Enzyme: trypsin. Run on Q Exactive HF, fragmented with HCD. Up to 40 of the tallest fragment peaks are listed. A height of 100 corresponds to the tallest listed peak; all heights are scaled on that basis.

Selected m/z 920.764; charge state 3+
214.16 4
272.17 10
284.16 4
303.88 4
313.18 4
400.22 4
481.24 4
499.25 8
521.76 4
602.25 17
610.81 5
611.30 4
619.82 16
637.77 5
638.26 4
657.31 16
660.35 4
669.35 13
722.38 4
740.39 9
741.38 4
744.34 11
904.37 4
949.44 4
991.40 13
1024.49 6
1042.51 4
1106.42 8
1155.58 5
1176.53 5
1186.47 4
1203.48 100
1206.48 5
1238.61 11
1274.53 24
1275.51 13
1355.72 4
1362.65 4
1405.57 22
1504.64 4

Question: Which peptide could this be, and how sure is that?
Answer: {"QIASGPSVTGGSITVMAPDSC(+57.02)SPC(+57.02)QPR": "99%"}

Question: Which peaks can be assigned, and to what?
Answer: y2 at 272.17 | y5 at 657.31 | y6 at 744.34 | y7 at 904.37 | y8 at 991.40 | y9 at 1106.42 | y10 at 1203.48 | y10++ at 602.25 | y11 at 1274.53 | y11++ at 637.77 | y12 at 1405.57 | y13 at 1504.64 | b3 at 313.18 | b4 at 400.22 | b8 at 740.39 | b12 at 1042.51 | b15 at 1355.72 | y10-NH3 at 1186.47 | b8-H2O at 722.38 | b12-H2O at 1024.49 | b14-H2O at 1238.61 | a2 at 214.16 | int. PSV at 284.16 | int. PSVTGG at 499.25

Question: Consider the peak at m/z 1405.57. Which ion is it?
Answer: m/z 1405.57 represents y12, namely the last 12 residues (MAPDSCSPCQPR), charge 1+.